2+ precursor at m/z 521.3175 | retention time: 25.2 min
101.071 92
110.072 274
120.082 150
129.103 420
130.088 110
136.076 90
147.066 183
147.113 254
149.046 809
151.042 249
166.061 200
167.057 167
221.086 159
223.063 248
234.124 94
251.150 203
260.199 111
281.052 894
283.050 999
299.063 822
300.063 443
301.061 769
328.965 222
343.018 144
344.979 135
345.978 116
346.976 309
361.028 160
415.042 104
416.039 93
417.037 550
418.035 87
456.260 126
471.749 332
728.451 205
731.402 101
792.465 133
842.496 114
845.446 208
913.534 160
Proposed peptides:
* KANPLFVPR | 0.90
Elemental formula: C49H80N14O11 | Share of listed intensity explained: 6% | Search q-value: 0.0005 | Protein: Protein adenylyltransferase SelO, mitochondrial (FMP40, Q08968) | Position in protein: 602-610
Fragment matches:
  120.082 imm F
  728.451 y6
  842.496 y7
  913.534 y8

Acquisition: The sample is from Saccharomyces cerevisiae. Conditions of this sample: material: mitochondria; genotype: wild type; method: Orbitrap Exploris 480, DDA positive mode. The peptides result from digestion with trypsin. Fragmentation by HCD.